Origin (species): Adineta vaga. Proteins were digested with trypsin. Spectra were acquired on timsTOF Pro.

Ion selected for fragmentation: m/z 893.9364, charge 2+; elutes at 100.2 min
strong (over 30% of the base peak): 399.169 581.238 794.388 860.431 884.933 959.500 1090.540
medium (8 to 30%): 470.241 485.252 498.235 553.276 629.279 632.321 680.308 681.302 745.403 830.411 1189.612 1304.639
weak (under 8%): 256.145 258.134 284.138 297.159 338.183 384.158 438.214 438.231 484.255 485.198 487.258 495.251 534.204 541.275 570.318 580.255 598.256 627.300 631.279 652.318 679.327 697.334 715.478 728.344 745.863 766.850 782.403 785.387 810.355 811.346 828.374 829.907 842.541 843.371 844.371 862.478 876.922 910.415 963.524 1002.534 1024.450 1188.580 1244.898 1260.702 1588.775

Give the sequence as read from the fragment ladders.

The precursor's neutral mass is 1785.858 Da, given m/z 893.9364 and charge 2+.

y ladder from the C-terminus, baseline water + proton = 19.018:
y2 338.183: +319.165 = tentatively R + Y, order unknown
y3 485.252: +147.069 = F
y4 632.321: +147.069 = F
y5 745.403: +113.082 = L/I
y6 860.431: +115.028 = D
y7 959.500: +99.069 = V
y8 1090.540: +131.040 = M
y9 1189.612: +99.072 = V
y10 1304.639: +115.027 = D
Last y ion to MH+: 482.23 = a gap that this step does not resolve

b series read N-terminus first; origin at a proton (1.007):
b ion 297.159: +296.152 = a gap that this step does not resolve
b ion 697.334: +400.175 = a gap that this step does not resolve
b ion 828.374: +131.040 = M

Joining the ladders at b 297.159 and y 1304.639: 186.07 = W

These singly charged ions give only part of the sequence: <gap 296.152>WDVMVDLFF<gap 319.165>. Leu and Ile weigh the same, so both are written L.

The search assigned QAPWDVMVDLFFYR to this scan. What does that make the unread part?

The gap of 296.152 is QAP, calculated 296.148.
The gap of 319.165 is YR, calculated 319.164.
Calculated mass 1785.855 Da; observed 1785.858 Da.

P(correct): 0.99
Interpreted peaks: 338.18: y2, 485.25: y3, 632.32: y4, 745.40: y5, 860.43: y6, 959.50: y7, 1090.54: y8, 1189.61: y9, 1304.64: y10, 745.86: y11(2+), 794.39: y12(2+), 829.91: y13(2+), 297.16: b3, 697.33: b6, 828.37: b7, 785.39: y12-H2O(2+), 580.26: b5-H2O, 581.24: b5-NH3, 679.33: b6-H2O, 680.31: b6-NH3, 810.36: b7-H2O, 811.35: b7-NH3, 910.42: b8-NH3, 1024.45: b9-H2O, 884.93: prec-H2O(2+), 256.15: internal-PW-CO, 284.14: internal-PW, 399.17: internal-PWD, 498.24: internal-PWDV, 629.28: internal-PWDVM, 728.34: internal-PWDVMV, 830.41: y13(2+) isotope